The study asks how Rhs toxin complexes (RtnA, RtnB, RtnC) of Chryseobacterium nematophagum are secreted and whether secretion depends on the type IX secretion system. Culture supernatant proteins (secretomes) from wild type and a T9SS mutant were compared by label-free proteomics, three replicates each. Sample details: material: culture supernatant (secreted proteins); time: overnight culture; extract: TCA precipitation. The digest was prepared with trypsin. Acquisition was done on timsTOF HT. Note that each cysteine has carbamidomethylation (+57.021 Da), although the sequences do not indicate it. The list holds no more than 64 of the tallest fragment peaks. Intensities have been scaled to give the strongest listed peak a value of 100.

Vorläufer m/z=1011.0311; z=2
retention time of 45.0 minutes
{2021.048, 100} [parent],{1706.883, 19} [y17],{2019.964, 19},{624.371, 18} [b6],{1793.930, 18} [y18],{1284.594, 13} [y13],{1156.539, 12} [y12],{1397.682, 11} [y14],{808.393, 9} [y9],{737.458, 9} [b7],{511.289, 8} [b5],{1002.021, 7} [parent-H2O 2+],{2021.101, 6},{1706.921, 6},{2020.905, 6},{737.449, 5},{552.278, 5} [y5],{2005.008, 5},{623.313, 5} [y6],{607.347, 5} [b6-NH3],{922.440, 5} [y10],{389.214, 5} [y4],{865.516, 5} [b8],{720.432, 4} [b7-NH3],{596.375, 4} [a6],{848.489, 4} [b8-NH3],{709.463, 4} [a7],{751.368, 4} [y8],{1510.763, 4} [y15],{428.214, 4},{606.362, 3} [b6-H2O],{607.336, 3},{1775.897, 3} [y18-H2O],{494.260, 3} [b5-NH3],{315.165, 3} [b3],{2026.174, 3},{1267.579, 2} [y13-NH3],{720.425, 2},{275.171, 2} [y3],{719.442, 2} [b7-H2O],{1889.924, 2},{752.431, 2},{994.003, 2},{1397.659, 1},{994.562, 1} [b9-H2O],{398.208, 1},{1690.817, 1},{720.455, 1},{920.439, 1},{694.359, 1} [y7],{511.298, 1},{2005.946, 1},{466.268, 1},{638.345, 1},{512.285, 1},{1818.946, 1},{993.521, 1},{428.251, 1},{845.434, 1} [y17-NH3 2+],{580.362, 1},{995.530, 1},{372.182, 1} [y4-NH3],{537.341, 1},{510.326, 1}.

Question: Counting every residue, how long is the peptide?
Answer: Its length is 20 residues.

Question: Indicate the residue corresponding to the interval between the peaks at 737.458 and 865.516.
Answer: They sit 128.058 apart, and that matches glutamine (Q) (residue mass 128.059).

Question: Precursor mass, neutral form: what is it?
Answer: Result 2020.048 Da; calc: (m/z − 1.00728) × 2.

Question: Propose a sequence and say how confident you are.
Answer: LNSPVIIQFSNGGAAYNAGK
Match confidence: 98%

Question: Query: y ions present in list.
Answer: y3, y4, y5, y6, y7, y8, y9, y10, y12, y13, y14, y15, y17 and y18.

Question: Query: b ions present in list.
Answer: b3, b5, b6, b7 and b8.

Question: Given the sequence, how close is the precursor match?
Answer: That is an error of +4.9 ppm, since the calculated m/z is 1011.0262.

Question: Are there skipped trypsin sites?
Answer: No.